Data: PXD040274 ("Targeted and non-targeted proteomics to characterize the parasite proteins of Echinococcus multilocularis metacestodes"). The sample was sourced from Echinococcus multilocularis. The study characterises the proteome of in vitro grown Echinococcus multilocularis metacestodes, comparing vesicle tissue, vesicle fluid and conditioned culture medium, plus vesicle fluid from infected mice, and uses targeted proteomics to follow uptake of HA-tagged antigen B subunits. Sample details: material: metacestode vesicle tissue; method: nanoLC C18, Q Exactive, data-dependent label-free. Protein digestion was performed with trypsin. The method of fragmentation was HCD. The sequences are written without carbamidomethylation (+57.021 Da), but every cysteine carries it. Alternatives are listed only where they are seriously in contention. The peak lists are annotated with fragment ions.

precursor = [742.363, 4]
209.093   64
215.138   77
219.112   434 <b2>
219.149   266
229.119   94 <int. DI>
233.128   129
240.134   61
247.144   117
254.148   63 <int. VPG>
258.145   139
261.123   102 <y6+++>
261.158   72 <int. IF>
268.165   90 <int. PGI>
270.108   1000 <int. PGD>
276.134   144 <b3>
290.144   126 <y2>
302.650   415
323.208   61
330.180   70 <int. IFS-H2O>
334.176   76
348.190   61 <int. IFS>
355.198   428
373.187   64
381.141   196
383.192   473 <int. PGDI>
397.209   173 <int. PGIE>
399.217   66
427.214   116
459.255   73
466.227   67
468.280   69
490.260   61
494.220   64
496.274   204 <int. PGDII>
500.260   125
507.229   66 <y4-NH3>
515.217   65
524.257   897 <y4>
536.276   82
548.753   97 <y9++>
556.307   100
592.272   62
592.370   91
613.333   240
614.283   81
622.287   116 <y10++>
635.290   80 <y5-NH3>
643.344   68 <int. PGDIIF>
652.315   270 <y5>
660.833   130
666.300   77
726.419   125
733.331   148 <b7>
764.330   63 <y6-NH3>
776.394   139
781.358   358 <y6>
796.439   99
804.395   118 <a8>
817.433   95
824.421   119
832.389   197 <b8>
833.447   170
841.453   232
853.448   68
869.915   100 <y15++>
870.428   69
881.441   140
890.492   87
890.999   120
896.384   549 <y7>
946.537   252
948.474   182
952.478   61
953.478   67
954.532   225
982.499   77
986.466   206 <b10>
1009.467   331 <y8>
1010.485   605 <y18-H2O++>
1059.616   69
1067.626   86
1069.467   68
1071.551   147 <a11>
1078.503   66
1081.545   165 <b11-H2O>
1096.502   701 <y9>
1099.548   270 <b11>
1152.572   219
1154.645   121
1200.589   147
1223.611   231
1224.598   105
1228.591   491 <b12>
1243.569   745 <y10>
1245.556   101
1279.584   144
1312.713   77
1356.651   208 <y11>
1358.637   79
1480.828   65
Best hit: FAGEGDRVPGIEPGDIIFSLDEQPHDR [99%]
Molecular formula: C130H196N36O44
Calculated monoisotopic mass: 2965.4206 Da
Bonds covered: 16 of 26
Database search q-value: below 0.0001
Taxon: Echinococcus multilocularis